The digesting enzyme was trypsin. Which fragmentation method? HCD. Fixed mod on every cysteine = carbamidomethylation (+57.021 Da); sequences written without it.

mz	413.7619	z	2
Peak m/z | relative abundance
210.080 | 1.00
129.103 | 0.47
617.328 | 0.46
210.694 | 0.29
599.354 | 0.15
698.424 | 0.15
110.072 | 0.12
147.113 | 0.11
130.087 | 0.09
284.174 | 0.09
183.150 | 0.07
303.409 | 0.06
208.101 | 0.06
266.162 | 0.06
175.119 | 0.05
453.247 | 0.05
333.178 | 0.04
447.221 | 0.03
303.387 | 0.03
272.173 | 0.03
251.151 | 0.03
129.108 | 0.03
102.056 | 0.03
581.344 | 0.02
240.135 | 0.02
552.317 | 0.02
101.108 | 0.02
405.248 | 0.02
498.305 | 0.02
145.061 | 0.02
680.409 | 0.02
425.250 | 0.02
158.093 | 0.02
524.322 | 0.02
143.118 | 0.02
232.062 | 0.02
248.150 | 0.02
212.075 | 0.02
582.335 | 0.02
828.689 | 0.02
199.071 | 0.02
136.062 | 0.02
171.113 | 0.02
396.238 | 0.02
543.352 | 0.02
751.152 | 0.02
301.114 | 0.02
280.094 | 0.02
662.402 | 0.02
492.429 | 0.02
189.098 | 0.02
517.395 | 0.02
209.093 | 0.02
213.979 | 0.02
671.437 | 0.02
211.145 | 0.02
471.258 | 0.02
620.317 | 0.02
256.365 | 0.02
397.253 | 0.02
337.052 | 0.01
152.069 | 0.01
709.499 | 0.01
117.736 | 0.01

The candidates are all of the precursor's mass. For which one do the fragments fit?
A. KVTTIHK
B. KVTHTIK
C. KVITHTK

Chosen: A (KVTTIHK). b and y ion matches: 8 for A, 5 for B and 4 for C.

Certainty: 0.99
Fragment assignments: [(101.11, "a1"), (110.07, "imm H"), (129.10, "y1-H2O"), (130.09, "y1-NH3"), (147.11, "y1"), (211.15, "b2-NH3"), (266.16, "y2-H2O"), (284.17, "y2"), (397.25, "y3"), (405.25, "precursor-NH3++"), (453.25, "internal TTIH"), (498.31, "y4"), (543.35, "b5"), (581.34, "y5-H2O"), (599.35, "y5"), (662.40, "b6-H2O"), (680.41, "b6"), (698.42, "y6")]